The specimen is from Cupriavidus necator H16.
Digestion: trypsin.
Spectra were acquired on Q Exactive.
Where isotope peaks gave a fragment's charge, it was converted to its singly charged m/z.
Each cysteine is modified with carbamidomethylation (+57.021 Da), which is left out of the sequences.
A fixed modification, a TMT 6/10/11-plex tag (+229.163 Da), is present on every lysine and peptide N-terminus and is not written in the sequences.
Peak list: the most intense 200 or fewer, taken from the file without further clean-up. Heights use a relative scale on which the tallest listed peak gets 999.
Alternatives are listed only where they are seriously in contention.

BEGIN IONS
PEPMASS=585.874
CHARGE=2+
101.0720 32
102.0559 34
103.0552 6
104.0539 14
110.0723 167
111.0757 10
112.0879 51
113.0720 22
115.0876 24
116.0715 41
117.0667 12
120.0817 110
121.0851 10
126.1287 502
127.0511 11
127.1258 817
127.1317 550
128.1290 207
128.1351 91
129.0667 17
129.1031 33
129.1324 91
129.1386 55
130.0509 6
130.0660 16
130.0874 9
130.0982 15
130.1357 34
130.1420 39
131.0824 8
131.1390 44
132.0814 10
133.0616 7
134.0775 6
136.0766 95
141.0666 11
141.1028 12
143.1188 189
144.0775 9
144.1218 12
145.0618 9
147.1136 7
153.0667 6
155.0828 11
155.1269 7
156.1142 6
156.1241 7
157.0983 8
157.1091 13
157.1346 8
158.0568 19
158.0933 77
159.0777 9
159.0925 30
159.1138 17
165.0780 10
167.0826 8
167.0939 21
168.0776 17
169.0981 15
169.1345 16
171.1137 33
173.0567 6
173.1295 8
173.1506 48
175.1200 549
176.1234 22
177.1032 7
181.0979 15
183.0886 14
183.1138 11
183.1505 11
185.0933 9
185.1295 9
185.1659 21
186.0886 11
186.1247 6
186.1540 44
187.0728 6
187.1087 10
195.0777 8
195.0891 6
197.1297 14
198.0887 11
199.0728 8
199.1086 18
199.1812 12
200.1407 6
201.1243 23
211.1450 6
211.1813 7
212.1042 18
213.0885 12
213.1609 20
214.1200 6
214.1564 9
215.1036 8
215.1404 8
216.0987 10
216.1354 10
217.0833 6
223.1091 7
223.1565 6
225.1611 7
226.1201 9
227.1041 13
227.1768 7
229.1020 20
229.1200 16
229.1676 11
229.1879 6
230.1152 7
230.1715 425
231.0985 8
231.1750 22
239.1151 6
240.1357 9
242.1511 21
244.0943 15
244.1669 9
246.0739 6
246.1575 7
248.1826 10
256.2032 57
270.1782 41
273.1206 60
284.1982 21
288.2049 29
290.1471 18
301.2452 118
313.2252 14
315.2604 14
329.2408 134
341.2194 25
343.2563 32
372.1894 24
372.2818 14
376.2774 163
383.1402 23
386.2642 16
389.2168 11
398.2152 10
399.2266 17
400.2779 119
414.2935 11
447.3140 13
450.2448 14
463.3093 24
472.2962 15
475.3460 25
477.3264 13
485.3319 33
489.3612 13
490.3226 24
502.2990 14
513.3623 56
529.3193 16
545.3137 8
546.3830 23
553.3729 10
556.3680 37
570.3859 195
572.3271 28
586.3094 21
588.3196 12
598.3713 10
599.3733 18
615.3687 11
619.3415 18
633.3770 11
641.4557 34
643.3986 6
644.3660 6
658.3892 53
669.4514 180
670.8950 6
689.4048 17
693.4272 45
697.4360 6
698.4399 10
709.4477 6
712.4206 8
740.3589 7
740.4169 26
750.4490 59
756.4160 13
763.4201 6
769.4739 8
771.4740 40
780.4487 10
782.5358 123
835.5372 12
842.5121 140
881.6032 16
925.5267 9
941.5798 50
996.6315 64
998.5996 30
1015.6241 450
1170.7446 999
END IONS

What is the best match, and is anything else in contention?
VALGVLVDR [firm]

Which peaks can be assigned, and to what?
y1 = 175.1200 | y2 = 290.1471 | y3 = 389.2168 | y4 = 502.2990 | y6 = 658.3892 | y7 = 771.4740 | y8 = 842.5121 | b1 = 329.2408 | b2 = 400.2779 | b3 = 513.3623 | b4 = 570.3859 | b5 = 669.4514 | b6 = 782.5358 | b7 = 881.6032 | b8 = 996.6315 | y1-H2O = 157.1091 | y1-NH3 = 158.0933 | y2-NH3 = 273.1206 | y3-NH3 = 372.1894 | a1 = 301.2452 | a2 = 372.2818 | a5 = 641.4557 | precursor = 1170.7446 | internal ALG = 242.1511 | internal ALGV = 341.2194 | R-NH3 immonium = 112.0879 | tag ion = 230.1715 | tag reporter = 126.1287 | tag reporter = 127.1258 | tag reporter = 127.1317 | tag reporter = 128.1290 | tag reporter = 128.1351 | tag reporter = 129.1324 | tag reporter = 129.1386 | tag reporter = 130.1357 | tag reporter = 130.1420 | tag reporter = 131.1390 | y1 13C = 176.1234 | tag ion 13C = 231.1750

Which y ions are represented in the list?
y1, y2, y3, y4, y6, y7 and y8.

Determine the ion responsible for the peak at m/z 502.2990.
The annotation at m/z 502.2990 is y4, which stands for the last 4 residues (LVDR), charge 1+.